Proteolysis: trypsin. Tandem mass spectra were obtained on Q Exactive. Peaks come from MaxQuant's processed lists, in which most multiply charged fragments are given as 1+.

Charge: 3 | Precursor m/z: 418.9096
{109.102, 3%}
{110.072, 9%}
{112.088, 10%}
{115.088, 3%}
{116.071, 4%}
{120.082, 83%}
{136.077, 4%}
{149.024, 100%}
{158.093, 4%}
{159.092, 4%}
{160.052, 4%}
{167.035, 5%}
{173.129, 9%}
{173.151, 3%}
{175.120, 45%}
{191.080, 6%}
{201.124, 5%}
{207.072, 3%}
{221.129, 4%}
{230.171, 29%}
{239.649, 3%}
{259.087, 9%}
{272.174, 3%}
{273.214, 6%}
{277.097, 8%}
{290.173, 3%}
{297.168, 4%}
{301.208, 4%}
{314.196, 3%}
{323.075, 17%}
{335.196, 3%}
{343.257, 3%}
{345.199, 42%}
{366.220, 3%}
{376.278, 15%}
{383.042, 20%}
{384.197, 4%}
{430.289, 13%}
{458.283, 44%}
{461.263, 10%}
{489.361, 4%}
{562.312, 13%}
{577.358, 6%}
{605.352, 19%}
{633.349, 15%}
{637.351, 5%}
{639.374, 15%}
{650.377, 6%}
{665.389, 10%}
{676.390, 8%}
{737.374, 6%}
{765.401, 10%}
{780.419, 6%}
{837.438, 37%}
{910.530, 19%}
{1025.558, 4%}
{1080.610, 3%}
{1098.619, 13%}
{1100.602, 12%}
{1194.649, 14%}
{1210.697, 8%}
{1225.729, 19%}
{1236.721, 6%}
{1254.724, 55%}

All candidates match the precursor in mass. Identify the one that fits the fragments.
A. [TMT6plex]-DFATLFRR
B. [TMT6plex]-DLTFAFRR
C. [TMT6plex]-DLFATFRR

Option C.

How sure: very high, 99%
Fragment matches: 175.120 y1 +R, 239.649 y3++ +FR, 290.173 y4++ +T, 650.377 y5 +A, 910.530 y7 +LF, 345.199 b1 +[TMT6plex]-D, 458.283 b2 +L, 605.352 b3 +F, 676.390 b4 +A, 1080.610 b7 +TFR, 158.093 y1-NH3, 314.196 y2-NH3, 461.263 y3-NH3, 562.312 y4-NH3, 633.349 y5-NH3, 780.419 y6-NH3, 430.289 a2, 577.358 a3, 1254.724 p, 112.088 immonium R-NH3, 120.082 immonium F, 230.171 whole tag